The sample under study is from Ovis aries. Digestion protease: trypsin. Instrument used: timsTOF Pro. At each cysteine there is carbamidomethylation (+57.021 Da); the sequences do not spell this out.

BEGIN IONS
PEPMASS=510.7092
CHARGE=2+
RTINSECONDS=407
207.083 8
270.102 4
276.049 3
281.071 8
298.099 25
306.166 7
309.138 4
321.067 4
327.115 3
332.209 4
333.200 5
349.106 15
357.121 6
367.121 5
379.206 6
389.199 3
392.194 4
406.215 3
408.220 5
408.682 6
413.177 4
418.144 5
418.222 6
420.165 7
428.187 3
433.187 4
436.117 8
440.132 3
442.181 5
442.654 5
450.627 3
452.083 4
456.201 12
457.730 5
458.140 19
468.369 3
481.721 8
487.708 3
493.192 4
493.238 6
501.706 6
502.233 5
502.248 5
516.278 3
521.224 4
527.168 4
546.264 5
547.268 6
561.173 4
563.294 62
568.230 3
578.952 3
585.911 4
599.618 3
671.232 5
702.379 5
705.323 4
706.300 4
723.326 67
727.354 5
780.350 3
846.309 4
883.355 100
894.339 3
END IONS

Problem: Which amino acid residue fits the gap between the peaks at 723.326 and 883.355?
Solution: The gap equals 160.029 and corresponds to cysteine (C) with carbamidomethylation, which has a residue mass of 160.031.

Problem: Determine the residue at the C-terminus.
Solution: It is arginine (R).

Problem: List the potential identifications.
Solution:
1) HCCPSGFR 0.99

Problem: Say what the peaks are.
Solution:
a(2)	270.102
b(2)	298.099
internal CC	321.067
y(3)	379.206
y(7)^2	442.181
p-H2O^2	501.706
y(5)-NH3	546.264
y(5)	563.294
y(6)-NH3	706.300
y(6)	723.326
b(7)	846.309
y(7)	883.355

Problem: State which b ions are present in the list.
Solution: b2 and b7.

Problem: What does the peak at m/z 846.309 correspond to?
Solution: The m/z 846.309 peak is b(7), meaning the first 7 residues (HCCPSGF), charge 1+.

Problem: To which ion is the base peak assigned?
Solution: The peak at m/z 883.355 is assigned to y(7), which represents the last 7 residues (CCPSGFR), charge 1+.

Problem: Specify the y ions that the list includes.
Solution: y3, y5, y6 and y7.